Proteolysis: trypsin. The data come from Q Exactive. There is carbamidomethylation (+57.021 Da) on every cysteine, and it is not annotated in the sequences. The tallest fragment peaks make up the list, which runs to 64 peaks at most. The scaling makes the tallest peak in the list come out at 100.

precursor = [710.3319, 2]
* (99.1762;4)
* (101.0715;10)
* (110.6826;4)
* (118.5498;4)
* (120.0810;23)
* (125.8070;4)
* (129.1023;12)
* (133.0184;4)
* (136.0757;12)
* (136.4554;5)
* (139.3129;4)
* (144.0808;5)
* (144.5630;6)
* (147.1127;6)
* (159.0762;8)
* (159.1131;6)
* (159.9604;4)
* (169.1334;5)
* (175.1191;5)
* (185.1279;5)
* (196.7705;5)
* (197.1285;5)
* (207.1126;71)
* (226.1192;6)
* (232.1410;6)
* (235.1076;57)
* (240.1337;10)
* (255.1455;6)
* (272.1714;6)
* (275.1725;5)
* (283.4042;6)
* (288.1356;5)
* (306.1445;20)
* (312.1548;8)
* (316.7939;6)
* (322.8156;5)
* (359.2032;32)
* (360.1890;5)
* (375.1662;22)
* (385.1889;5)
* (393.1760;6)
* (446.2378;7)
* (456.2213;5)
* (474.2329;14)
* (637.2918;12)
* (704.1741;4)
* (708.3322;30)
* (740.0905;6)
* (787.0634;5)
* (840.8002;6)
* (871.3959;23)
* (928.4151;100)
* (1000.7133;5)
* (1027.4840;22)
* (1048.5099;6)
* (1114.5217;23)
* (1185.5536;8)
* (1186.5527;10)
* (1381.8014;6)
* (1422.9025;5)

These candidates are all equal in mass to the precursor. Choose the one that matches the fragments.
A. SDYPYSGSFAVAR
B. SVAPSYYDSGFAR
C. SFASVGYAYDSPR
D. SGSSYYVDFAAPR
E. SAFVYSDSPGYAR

Choose C, SFASVGYAYDSPR. Matches among the b and y ions: 1 for A, 1 for B, 14 for C, 2 for D and 4 for E.

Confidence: 99%
Peak assignments: 120.08 = imm. F, 136.08 = imm. Y, 159.08 = AS internal, 175.12 = y1, 207.11 = a2, 235.11 = b2, 255.15 = y2-NH3, 272.17 = y2, 288.14 = b3-H2O, 306.14 = b3, 359.20 = y3, 375.17 = b4-H2O, 393.18 = b4, 456.22 = y4-H2O, 474.23 = y4, 637.29 = y5, 708.33 = y6, 871.40 = y7, 928.42 = y8, 1027.48 = y9, 1114.52 = y10, 1185.55 = y11, 1186.55 = y11 isotope